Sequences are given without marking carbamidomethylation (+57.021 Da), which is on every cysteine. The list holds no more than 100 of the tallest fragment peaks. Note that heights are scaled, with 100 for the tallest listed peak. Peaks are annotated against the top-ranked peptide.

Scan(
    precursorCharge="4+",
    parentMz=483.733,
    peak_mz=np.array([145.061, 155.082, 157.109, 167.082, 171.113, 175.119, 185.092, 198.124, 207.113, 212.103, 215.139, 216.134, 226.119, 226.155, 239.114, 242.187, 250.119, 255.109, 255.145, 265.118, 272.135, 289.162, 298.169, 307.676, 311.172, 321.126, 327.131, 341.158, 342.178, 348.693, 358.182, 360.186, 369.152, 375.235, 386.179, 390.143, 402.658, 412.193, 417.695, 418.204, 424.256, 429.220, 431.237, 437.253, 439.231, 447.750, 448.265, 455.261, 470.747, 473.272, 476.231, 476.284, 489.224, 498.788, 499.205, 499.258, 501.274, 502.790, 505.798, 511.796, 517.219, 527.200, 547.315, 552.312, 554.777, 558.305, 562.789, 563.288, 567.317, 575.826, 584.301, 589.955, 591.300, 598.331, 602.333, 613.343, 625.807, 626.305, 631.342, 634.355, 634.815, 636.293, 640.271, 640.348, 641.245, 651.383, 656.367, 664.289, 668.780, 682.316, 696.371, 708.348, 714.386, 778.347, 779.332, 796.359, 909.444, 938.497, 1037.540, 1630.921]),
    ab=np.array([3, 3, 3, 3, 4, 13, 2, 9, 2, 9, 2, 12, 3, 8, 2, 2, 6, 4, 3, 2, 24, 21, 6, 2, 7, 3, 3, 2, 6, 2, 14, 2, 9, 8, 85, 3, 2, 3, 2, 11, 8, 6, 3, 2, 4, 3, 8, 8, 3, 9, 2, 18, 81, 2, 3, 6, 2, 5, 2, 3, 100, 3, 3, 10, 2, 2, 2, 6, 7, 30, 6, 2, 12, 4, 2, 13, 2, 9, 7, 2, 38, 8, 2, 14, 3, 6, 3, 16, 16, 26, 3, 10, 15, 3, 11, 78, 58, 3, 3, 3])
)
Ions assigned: 175.119 is y1 +R; 289.162 is y2 +N; 418.204 is y3 +E; 682.316 is y5 +YT; 796.359 is y6 +N; 909.444 is y7 +I; 1037.540 is y8 +K; 562.789 is y9²⁺ +S; 591.300 is y10²⁺ +G; 634.815 is y11²⁺ +S; 708.348 is y12²⁺ +F; 272.135 is b2 +RD; 386.179 is b3 +N; 517.219 is b4 +M; 664.289 is b5 +F; 625.807 is b11²⁺; 157.109 is y1-H2O; 778.347 is y6-H2O; 779.332 is y6-NH3; 626.305 is y11-NH3²⁺; 255.109 is b2-NH3; 369.152 is b3-NH3; 499.205 is b4-H2O; 358.182 is a3; 489.224 is a4; 636.293 is a5; 145.061 is int SG; 198.124 is int SK-H2O; 216.134 is int SK; 242.187 is int KI; 265.118 is int YT; 360.186 is int SGSK
Ranking:
1. RDNMFSGSKINYTENR (99%)
Modifications: none | Chemical formula: C80H126N26O28S | Matched intensity: 65% | Bond coverage: 13 of 15 | Protein: Glucose-6-phosphate isomerase (Gpi, P06745) | Location: 81-96 | Observed mass: 1930.903 Da

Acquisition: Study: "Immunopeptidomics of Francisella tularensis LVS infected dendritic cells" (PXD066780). Undigested sample; no protease applied. What were the spectra measured on? Q Exactive.